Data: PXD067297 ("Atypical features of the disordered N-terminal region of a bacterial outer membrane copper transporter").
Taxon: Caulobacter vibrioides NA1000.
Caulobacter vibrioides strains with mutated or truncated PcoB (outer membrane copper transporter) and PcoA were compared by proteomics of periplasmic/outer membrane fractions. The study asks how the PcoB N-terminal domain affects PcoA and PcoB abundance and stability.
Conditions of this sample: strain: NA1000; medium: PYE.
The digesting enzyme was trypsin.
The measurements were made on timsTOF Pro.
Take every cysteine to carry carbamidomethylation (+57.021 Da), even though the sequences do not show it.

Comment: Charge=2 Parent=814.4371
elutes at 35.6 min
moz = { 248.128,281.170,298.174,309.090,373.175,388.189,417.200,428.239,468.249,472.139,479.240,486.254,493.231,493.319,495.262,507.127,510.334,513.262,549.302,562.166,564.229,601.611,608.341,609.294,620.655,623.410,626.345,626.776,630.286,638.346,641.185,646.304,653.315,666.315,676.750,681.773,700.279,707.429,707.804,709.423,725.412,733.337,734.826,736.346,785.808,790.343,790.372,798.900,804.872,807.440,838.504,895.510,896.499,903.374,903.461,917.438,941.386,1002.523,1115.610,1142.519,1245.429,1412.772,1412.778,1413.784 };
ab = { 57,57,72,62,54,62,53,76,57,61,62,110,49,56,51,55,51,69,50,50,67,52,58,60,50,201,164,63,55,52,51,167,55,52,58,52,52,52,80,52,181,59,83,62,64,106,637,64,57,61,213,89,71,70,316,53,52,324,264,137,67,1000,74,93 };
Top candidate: SQPTVLVLGSEGEGVR
Conf.: 0.90
Also possible: none in contention
Formula: C69H118N20O25; Theoretical neutral mass: 1626.8577 Da; Share of listed intensity explained: 58%; Backbone bonds with an ion: 7 of 15; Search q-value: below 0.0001; Protein match: 23S rRNA Gm2251 methyltransferase (CCNA_01297, A0A0H3C674); Organism: Caulobacter vibrioides; Order taken from the database: S1-Q2, P3-V5, E11-R16
Peak assignments: 298.174 (internal PTV), 495.262 (b5-H2O), 513.262 (b5), 549.302 (y11-H2O^2), 608.341 (b6-H2O), 623.410 (internal PTVLVL), 626.345 (b6), 646.304 (y6), 725.412 (b7), 733.337 (y7), 790.372 (y8), 838.504 (b8), 895.510 (b9), 903.461 (y9), 1002.523 (y10), 1115.610 (y11), 1412.772 (y14), 1413.784 (y14 isotope)